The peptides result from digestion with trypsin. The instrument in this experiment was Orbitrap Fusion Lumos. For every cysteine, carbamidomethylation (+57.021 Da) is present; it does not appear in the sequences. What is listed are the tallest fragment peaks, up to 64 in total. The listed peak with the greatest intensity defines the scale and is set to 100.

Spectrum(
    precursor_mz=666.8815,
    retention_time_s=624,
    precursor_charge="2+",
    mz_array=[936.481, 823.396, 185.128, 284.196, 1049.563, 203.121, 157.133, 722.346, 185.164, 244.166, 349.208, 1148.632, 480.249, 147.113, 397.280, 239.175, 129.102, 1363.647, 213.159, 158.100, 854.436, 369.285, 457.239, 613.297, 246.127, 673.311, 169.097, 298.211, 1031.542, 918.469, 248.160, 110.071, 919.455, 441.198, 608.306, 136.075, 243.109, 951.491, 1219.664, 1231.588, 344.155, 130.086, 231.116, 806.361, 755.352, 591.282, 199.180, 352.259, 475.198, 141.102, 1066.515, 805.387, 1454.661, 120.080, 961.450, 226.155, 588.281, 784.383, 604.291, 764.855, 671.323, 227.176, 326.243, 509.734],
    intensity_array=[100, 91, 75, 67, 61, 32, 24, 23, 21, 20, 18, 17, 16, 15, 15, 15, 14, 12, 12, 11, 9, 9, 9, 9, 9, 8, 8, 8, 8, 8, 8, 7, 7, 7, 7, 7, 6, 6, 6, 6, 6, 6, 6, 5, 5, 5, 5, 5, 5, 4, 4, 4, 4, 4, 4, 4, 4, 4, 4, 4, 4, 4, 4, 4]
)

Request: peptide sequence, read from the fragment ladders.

The precursor appears at m/z 666.8815 with charge 2+; its neutral mass is 1331.748 Da.

y-ion series, C-terminus onward, starting at 19.018 (water plus a proton):
y1 147.113: +128.095 = K
y2 248.160: +101.047 = T
y3 349.208: +101.048 = T
y4 480.249: +131.041 = M
y5 608.306: +128.057 = Q
y6 722.346: +114.040 = N
y7 823.396: +101.050 = T
y8 936.481: +113.085 = L/I
y9 1049.563: +113.082 = L/I
y10 1148.632: +99.069 = V
y11 1219.664: +71.032 = A
Interval from the last y ion to the full peptide (MH+): 113.09 = L/I

b series from the N-terminal end, starting value H+ (1.007):
b2 185.128: +184.121 = a gap (could be A + L/I, in either order)
b3 284.196: +99.068 = V
b4 397.280: +113.084 = L/I

The sequence assigned to this spectrum is LAVILTNQMTTK, and its computed mass is 1331.748 Da. The masses do not tell L from I, so that choice is not read from the ladders.

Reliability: 99%
Fragment annotation:
147.113: y1
248.160: y2
349.208: y3
480.249: y4
608.306: y5
722.346: y6
823.396: y7
936.481: y8
1049.563: y9
1148.632: y10
1219.664: y11
185.128: b2
284.196: b3
397.280: b4
129.102: y1-H2O
130.086: y1-NH3
591.282: y5-NH3
805.387: y7-H2O
918.469: y8-H2O
919.455: y8-NH3
157.133: a2
369.285: a4
185.164: int. VI-CO
199.180: int. IL-CO
213.159: int. VI
227.176: int. IL
243.109: int. NQ
326.243: int. VIL
344.155: int. TNQ
457.239: int. LTNQ
475.198: int. TNQM